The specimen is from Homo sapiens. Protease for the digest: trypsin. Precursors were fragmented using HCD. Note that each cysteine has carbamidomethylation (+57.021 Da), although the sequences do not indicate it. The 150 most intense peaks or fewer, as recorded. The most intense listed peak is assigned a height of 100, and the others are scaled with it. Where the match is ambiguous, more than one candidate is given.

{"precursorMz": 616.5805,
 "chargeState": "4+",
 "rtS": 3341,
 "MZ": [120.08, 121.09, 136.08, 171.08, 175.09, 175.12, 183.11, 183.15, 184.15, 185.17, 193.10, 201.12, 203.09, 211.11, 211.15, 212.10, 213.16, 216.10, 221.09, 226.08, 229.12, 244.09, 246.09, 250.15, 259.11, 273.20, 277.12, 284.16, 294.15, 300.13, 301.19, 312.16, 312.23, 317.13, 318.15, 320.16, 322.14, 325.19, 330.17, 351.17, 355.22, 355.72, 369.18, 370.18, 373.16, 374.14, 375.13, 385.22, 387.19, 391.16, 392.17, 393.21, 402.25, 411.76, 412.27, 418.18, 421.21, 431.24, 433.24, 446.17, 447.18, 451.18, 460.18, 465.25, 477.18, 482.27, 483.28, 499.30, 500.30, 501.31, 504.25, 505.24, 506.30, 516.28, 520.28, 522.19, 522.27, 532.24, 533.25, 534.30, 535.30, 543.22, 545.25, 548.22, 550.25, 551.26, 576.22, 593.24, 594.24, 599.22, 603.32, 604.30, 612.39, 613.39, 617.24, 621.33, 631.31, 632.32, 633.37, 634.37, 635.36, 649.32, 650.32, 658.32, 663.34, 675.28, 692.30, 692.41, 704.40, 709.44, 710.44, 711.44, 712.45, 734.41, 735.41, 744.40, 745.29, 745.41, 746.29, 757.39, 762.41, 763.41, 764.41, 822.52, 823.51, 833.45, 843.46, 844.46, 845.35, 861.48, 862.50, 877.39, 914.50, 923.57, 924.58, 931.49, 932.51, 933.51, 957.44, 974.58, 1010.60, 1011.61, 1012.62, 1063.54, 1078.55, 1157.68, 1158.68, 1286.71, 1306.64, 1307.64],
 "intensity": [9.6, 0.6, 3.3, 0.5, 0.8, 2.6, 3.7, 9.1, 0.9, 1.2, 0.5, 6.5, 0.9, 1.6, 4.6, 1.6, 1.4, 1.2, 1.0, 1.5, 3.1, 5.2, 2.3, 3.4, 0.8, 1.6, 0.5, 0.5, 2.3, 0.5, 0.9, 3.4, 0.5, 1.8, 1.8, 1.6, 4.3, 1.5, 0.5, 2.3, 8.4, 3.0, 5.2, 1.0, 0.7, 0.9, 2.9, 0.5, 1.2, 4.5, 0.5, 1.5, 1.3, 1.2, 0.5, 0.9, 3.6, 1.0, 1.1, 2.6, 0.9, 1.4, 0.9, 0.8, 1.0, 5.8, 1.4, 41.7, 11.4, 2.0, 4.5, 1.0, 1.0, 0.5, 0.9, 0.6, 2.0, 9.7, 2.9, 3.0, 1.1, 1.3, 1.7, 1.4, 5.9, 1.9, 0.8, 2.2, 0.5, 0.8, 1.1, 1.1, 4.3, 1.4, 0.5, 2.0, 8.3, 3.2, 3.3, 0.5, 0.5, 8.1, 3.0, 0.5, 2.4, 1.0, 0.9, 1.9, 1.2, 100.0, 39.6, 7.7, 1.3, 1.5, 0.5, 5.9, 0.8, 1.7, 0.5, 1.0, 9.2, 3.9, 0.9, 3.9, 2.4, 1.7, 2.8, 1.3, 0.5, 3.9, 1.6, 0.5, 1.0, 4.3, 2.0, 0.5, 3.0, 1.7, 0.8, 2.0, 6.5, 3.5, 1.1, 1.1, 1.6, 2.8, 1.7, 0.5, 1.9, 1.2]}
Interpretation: EVTGYVLVAMNEFSTLPLPNLR - near certain, 99%
Precursor error: +2.0 ppm
Matched intensity: 85%
Cleavages seen: 18 of 21
Protein match: Receptor tyrosine-protein kinase erbB-3 (ERBB3, P21860)
Residues: 82-103
Species: Homo sapiens
Precursor neutral mass: 2462.293 Da
Order taken from the database: E1-V2, M10-N11, N20-L21
Fragment ions: imm(F) 120.08; imm(F) M+1 121.09; imm(Y) 136.08; int. AM-CO 175.09; y1 175.12; int. LP-CO 183.15; int. LP-CO M+1 184.15; int. VL-CO 185.17; int. GY-CO 193.10; a2 201.12; int. AM 203.09; b2-H2O 211.11; int. LP 211.15; int. PN 212.10; int. VL 213.16; int. NE-CO 216.10; int. GY 221.09; int. NE-H2O 226.08; b2 229.12; int. NE 244.09; int. MN 246.09; y4++ 250.15; int. EF-H2O 259.11; int. EF 277.12; b3-H2O 312.16; int. VLV 312.23; int. AMN 317.13; int. GYV 320.16; int. TGY 322.14; int. LPN 325.19; b3 330.17; y6++ 355.22; y6++ M+1 355.72; b4-H2O 369.18; b4-H2O M+1 370.18; int. NEF-H2O 373.16; int. MNE 375.13; y3-NH3 385.22; b4 387.19; int. NEF 391.16; int. NEF M+1 392.17; y3 402.25; y7++ 411.76; y7++ M+1 412.27; int. VTGY 421.21; int. GYVL 433.24; int. AMNE 446.17; y4-NH3 482.27; y4-NH3 M+1 483.28; y4 499.30; y4 M+1 500.30; y4 M+2 501.31; b5-H2O 532.24; b5-H2O M+1 533.25; b5 550.25; b5 M+1 551.26; y5 612.39; y5 M+1 613.39; a6 621.33; b6-H2O 631.31; b6-H2O M+1 632.32; b6 649.32; b6 M+1 650.32; y6-NH3 692.41; y6 709.44; y6 M+1 710.44; y6 M+2 711.44; y6 M+3 712.45; a7 734.41; a7 M+1 735.41; b7-H2O 744.40; y13-H2O++ 757.39; b7 762.41; b7 M+1 763.41; b7 M+2 764.41; y7 822.52; b8-H2O 843.46; b8 861.48; b9-H2O 914.50; y8 923.57; y8 M+1 924.58; b9 932.51; b9 M+1 933.51; y9 1010.60; y9 M+1 1011.61; y9 M+2 1012.62; y10 1157.68; y10 M+1 1158.68; y11 1286.71; b12 1306.64; b12 M+1 1307.64